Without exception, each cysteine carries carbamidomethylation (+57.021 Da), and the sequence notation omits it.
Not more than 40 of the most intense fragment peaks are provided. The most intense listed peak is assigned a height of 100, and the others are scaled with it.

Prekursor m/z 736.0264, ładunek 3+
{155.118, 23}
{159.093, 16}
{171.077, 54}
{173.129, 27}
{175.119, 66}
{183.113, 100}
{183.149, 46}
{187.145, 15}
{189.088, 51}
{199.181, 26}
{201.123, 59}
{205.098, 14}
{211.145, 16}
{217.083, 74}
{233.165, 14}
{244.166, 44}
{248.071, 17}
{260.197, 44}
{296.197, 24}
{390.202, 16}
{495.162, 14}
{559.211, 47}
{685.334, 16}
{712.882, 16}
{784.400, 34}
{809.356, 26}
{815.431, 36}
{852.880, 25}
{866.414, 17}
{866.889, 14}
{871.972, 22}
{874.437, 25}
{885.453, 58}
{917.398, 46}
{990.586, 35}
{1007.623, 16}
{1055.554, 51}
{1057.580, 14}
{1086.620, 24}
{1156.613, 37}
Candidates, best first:
#1 TDSCISTADKVEVLFELIK + a calcium ion in place of two protons (+37.947 Da) (site open): low, 40%
#2 something unlisted: low, 60%
Neutral mass: 2205.057 Da
Identified fragments:
ion	m/z
b2	217.08
a2	189.09
b10++	559.21
b16++	917.40
y2	260.20
y14++	815.43
y8	990.59
b15++	852.88
y15++	871.97
int. LFE	390.20
y12-NH3++	712.88
y3++	187.15

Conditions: The sample was obtained from Arabidopsis thaliana. Experimental condition: strain: Col-0; material: roots; treatment: naphthyl acetic acid; dose: 5 µM; time: 3 days after treatment (17 days growth); medium: 0.3x Murashige and Skoog, 1% sucrose, liquid; extract: anti-GFP co-immunoprecipitation of crosslinked microsomes. For digestion, trypsin was used. Tandem mass spectra were obtained on Q Exactive.